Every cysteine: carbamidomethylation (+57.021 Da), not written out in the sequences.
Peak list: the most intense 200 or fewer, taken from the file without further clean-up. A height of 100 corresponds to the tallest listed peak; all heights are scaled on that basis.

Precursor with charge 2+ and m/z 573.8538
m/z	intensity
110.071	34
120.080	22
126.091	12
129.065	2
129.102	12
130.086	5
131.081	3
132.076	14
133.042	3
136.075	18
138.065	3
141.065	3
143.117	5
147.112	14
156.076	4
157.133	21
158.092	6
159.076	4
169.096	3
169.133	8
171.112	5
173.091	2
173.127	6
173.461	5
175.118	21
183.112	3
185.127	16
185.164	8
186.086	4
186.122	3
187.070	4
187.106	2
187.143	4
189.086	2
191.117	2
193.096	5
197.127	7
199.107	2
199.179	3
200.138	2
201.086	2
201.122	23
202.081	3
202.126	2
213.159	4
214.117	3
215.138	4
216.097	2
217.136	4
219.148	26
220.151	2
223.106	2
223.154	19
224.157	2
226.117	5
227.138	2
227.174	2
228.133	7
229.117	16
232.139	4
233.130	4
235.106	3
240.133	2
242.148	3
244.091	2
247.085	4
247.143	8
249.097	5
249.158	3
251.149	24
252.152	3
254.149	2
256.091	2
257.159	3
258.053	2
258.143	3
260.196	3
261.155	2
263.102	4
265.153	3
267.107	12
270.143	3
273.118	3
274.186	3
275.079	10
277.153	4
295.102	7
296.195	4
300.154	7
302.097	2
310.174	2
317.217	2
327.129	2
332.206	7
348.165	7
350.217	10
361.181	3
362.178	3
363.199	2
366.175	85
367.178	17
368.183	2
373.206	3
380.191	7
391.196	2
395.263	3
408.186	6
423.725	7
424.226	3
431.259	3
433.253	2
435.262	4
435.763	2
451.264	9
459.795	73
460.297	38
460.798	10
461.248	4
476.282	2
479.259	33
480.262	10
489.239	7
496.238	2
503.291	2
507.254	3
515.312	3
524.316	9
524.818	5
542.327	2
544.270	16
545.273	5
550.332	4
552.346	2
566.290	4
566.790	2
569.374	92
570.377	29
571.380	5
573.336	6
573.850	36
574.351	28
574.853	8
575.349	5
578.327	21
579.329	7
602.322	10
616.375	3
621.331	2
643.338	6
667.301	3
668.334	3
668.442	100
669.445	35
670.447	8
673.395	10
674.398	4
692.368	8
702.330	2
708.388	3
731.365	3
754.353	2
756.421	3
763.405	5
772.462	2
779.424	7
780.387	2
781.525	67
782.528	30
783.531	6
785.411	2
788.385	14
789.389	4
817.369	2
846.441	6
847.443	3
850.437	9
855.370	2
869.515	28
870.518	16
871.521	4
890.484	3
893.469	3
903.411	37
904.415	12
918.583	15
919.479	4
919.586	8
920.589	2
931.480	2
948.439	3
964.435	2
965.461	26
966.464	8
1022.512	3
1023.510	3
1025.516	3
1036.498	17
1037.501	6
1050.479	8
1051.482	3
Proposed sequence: VEHIVPVVVR, very high, 99%
Elemental formula: C53H91N15O13
Theoretical neutral mass: 1145.6921 Da
Matched intensity: 57%
Bond coverage: 7 of 9
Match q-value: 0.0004
Neutral mass: 1145.693 Da
Residues the ladder does not order: P6-V8
Fragment annotation: 110.071 imm(H), 158.092 y1-NH3, 169.133 internal VP-CO, 175.118 y1, 185.164 internal IV-CO, 197.127 internal VP, 201.122 a2, 202.126 a2 13C, 213.159 internal IV, 223.154 internal HI-CO, 224.157 internal HI-CO 13C, 229.117 b2, 249.097 internal EH-H2O, 251.149 internal HI, 252.152 internal HI 13C, 257.159 y2-NH3, 267.107 internal EH, 274.186 y2, 296.195 internal VPV, 348.165 b3-H2O, 350.217 internal HIV, 362.178 internal EHI-H2O, 366.175 b3, 367.178 b3 13C, 368.183 b3 13C2, 380.191 internal EHI, 395.263 internal VPVV, 451.264 a4, 459.795 y8^2, 460.297 y8^2 13C, 460.798 y8^2 13C2, 461.248 b4-H2O, 479.259 b4, 480.262 b4 13C, 515.312 y9-H2O^2, 524.316 y9^2, 524.818 y9^2 13C, 550.332 a5, 552.346 y5-NH3, 569.374 y5, 570.377 y5 13C, 571.380 y5 13C2, 573.850 prec^2, 574.351 prec^2 13C, 574.853 prec^2 13C2, 575.349 prec^2 13C3, 578.327 b5, 579.329 b5 13C, 668.442 y6, 669.445 y6 13C, 670.447 y6 13C2, 781.525 y7, 782.528 y7 13C, 783.531 y7 13C2, 918.583 y8, 919.586 y8 13C, 920.589 y8 13C2

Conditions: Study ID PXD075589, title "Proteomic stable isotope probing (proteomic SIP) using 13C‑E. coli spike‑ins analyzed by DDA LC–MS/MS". Sample details: organism: mouse gut microbiome with Escherichia coli spike-in; material: feces peptides spiked with E. coli peptides; treatment: 13C-labeled E. coli peptide spike-in; dose: 50 atom% 13C. Protein digestion was performed with trypsin. Spectra were acquired by HCD fragmentation; the instrument was Orbitrap Fusion.